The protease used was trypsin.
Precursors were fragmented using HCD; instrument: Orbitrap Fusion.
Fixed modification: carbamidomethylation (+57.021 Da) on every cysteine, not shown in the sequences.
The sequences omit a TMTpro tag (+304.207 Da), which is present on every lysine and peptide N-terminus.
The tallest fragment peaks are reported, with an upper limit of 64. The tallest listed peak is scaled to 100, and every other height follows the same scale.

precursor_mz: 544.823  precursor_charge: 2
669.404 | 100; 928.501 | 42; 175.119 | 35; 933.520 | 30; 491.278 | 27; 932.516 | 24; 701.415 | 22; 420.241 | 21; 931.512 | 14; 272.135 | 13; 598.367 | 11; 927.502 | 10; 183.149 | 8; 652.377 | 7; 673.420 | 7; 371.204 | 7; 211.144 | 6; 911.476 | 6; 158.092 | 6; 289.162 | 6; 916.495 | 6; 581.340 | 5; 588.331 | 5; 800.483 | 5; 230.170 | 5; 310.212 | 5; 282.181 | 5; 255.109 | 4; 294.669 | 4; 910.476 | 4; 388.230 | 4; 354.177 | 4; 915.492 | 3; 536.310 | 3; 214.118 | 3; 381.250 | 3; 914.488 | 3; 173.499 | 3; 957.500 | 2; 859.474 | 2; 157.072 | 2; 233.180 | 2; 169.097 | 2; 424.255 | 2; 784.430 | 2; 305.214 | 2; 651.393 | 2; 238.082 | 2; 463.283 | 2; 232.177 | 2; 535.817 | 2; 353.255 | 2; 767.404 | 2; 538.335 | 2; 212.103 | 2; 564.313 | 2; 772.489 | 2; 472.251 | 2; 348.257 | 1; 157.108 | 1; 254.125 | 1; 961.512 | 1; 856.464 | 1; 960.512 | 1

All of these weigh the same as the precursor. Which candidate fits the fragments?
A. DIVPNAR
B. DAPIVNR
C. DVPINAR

The peptide is DAPIVNR (B). Matched b and y fragment ions: 3 for A, 10 for B and 3 for C.

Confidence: confident, 99%
Assignments: y1-H2O = 157.108 | y1-NH3 = 158.092 | internal AP = 169.097 | y1 = 175.119 | internal PI-CO = 183.149 | internal PI = 211.144 | internal VN = 214.118 | y2-NH3 = 272.135 | internal API = 282.181 | y2 = 289.162 | tag ion = 305.214 | internal PIV = 310.212 | y3-NH3 = 371.204 | internal APIV = 381.250 | y3 = 388.230 | b1 = 420.241 | internal PIVN = 424.255 | a2 = 463.283 | b2 = 491.278 | precursor-H2O++ = 535.817 | precursor-NH3++ = 536.310 | y5-NH3 = 581.340 | b3 = 588.331 | y5 = 598.367 | y6-NH3 = 652.377 | y6 = 669.404 | a4 = 673.420 | b4 = 701.415 | a5 = 772.489 | b5 = 800.483